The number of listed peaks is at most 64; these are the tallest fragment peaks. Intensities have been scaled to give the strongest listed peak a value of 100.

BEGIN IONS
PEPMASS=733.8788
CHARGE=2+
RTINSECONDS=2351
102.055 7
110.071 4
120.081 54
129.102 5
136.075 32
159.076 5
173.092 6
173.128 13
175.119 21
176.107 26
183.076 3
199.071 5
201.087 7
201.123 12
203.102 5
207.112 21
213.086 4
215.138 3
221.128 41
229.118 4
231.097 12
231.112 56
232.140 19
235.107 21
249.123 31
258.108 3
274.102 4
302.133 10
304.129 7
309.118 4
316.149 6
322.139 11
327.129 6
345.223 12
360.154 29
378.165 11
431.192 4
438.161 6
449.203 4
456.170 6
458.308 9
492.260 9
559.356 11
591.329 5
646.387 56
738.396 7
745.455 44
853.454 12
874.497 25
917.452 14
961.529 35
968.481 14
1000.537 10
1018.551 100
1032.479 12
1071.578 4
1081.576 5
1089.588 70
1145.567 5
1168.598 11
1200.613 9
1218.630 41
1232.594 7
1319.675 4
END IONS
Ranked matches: {"FTQ[Deamidated]AGSEVSTLLGR": "99%"}
Modified residues: deamidation on Q3
Formula: C63H103N17O23
Mass error: +1.2 ppm
Intensity explained: 74%
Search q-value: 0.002
Observed mass: 1465.743 Da
Peak annotations:
102.06	imm E
120.08	imm F
173.09	int(Q[Deamidated]A-CO)
175.12	y1
201.09	int(Q[Deamidated]A)
201.12	int(EV-CO)
203.10	int(TQ[Deamidated]-CO)
213.09	int(TQ[Deamidated]-H2O)
215.14	int(TL)
221.13	a2
229.12	int(EV)
231.10	int(TQ[Deamidated])
231.11	b2-H2O
232.14	y2
249.12	b2
258.11	int(Q[Deamidated]AG)
274.10	int(GSE)
302.13	int(TQ[Deamidated]A)
316.15	int(SEV)
345.22	y3
360.15	b3-H2O
378.17	b3
431.19	b4-H2O
449.20	b4
458.31	y4
559.36	y5
646.39	y6
745.46	y7
874.50	y8
961.53	y9
1000.54	y10-H2O
1018.55	y10
1071.58	y11-H2O
1089.59	y11
1200.61	y12-H2O
1218.63	y12
1319.68	y13

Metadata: Conditions of this sample: organism: Homo sapiens; material: ancient dental calculus; protein fraction: insoluble (GuHCl). Digestion was done with trypsin.